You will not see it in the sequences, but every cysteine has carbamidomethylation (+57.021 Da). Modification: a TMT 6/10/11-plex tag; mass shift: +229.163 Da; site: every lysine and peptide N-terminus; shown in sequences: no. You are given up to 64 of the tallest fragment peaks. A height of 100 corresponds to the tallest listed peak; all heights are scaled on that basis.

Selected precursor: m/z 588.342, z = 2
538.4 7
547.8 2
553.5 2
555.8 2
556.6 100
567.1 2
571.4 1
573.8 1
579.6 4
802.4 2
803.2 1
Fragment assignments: 579.6 = p-H2O²⁺
Leading candidate: NGAVIM(ox)AVR
Match confidence: tentative
Precursor neutral mass: 1174.669 Da

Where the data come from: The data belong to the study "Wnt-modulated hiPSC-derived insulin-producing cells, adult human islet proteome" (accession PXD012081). Source organism: Homo sapiens. The study tests whether modulating Wnt signalling (WNT3A, WNT4, WNT5A, WNT5B, WNT5A plus WNT5B, or the tankyrase inhibitor G007-LK) helps hiPSC-derived stage 7 insulin-producing cells mature toward adult human islets. Cells from three hiPSC lines at stages S6, S7 day 7, S7 day 14 and Wnt-modulated S7 cells, together with pooled adult human islets, were compared by TMT 11-plex global proteomics. Each LC-MS run is one basic-pH fraction of a multiplexed pool, so each run holds all conditions. Proteolysis was carried out with trypsin. Fragment spectra were generated by CID and measured on Orbitrap Fusion. Fragment tolerance: 0.5 m/z.